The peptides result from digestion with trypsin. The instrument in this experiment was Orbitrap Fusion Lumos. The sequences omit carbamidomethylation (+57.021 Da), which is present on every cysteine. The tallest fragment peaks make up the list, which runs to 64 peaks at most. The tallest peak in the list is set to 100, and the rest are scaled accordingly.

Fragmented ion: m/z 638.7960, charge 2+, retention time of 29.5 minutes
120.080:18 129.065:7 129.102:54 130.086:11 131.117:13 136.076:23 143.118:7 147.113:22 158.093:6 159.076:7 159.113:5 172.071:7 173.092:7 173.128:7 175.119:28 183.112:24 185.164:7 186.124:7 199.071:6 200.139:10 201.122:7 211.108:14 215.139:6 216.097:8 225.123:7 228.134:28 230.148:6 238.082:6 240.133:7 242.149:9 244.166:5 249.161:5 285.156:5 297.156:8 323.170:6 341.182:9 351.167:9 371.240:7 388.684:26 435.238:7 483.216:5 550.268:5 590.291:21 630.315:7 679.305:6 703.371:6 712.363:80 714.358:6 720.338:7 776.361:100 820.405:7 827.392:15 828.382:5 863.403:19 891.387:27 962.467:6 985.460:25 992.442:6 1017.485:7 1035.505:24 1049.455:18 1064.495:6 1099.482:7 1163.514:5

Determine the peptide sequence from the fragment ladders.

Neutral precursor mass: 1275.577 Da, from m/z 638.7960 at charge 2+.

y ions in order from the C-terminus, measured from water plus a proton (19.018):
y1 175.119: +156.101 = R
y3 435.238: +260.119 = a gap consistent with L/I + M(+15.99), or P + Y
y4 550.268: +115.030 = D
y5 679.305: +129.037 = E
y6 776.361: +97.056 = P
y7 891.387: +115.026 = D
y8 992.442: +101.055 = T
y9 1049.455: +57.013 = G
Remainder from the last y ion to MH+: 227.13 = a gap consistent with A + R, or L/I + N, or Q + V

With a proton (1.007) as the starting point, the b ladder from the N-terminus reads:
b2 228.134: +227.127 = a gap consistent with A + R, or L/I + N, or Q + V
b3 285.156: +57.022 = G

Result: (227.127 Da)GTDPED(260.119 Da)R, incomplete where a mass is shown.

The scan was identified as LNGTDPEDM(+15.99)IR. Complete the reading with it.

227.127 = LN (calculated 227.127)
260.119 = M(+15.99)I (calculated 260.119)
The whole peptide comes to 1275.577 Da, against 1275.577 measured.

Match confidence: very strong, 99%
Fragment annotation:
ion	m/z
y1	175.119
y3	435.238
y4	550.268
y5	679.305
y6	776.361
y6++	388.684
y7	891.387
y8	992.442
y9	1049.455
b2	228.134
b3	285.156
y1-NH3	158.093
y3-CH4SO	371.240
y6-CH4SO	712.363
y7-CH4SO	827.392
y9-CH4SO	985.460
b2-NH3	211.108
b5-H2O	483.216
a2	200.139